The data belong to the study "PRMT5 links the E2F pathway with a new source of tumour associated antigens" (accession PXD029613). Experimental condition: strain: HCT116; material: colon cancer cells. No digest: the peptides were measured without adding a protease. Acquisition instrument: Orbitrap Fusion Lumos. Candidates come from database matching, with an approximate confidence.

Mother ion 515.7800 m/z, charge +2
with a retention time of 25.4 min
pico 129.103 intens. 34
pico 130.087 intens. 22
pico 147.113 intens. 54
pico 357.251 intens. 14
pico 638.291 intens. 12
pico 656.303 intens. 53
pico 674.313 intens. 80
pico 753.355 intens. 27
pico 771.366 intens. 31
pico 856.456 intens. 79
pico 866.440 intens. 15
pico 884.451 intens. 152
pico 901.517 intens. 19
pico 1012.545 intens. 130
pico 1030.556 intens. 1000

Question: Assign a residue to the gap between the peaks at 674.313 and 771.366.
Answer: Between the peaks lies a gap of 97.053, matching proline (P), for which the residue mass is 97.053.

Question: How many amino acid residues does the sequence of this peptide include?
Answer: 9 residues in total.

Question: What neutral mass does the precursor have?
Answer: The value is 1029.545 Da, the product of (m/z − 1.00728) and 2.

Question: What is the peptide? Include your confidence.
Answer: ETERASPIK (prob. 0.99)

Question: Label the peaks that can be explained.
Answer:
147.11  y1
357.25  y3
901.52  y8
674.31  b6
771.37  b7
884.45  b8
129.10  y1-H2O
130.09  y1-NH3
656.30  b6-H2O
753.36  b7-H2O
866.44  b8-H2O
856.46  a8
1030.56  prec